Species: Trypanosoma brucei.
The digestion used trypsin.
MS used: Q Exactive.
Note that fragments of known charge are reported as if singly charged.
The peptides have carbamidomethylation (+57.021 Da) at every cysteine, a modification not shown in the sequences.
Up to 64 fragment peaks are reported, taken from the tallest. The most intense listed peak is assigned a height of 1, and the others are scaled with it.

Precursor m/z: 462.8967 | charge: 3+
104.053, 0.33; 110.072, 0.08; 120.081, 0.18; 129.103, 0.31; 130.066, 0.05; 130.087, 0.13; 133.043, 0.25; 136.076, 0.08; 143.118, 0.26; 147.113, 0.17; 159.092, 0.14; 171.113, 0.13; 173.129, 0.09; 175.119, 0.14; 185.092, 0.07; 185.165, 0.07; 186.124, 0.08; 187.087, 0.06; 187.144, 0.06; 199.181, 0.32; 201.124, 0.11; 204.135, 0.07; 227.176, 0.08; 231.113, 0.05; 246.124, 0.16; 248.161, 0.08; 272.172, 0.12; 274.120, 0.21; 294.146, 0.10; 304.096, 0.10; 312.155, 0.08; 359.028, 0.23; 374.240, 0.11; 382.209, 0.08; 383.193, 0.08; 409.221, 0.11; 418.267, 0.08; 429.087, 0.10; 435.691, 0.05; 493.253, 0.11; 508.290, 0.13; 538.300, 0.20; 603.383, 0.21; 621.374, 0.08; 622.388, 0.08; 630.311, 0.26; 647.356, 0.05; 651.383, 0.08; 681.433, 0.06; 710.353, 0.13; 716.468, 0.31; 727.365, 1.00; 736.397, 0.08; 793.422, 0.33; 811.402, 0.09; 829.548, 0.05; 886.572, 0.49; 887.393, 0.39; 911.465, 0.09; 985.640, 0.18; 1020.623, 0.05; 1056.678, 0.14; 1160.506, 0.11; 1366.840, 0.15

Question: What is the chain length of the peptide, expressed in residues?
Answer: 11 residues long.

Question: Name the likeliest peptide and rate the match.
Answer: ILSWCPHNFGR [0.99]

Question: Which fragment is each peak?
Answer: y1 = 175.12 | y4 = 493.25 | y5 = 630.31 | y6 = 727.37 | y7 = 887.39 | y9 = 1160.51 | b2 = 227.18 | y7-NH3²⁺ = 435.69 | a2 = 199.18 | H immonium = 110.07 | F immonium = 120.08 | C(cam) immonium = 133.04 | W immonium = 159.09

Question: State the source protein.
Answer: Serine/threonine-protein phosphatase (TB927.1.4050, Q4GYH2), residues 139 to 149.

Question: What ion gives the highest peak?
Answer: m/z 727.365 is assigned as y6, that is, the last 6 residues (PHNFGR), charge 1+.

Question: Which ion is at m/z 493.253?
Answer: m/z: 493.253 | Ion: y4 | Description: the last 4 residues (NFGR), charge 1+

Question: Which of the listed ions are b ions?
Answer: b2.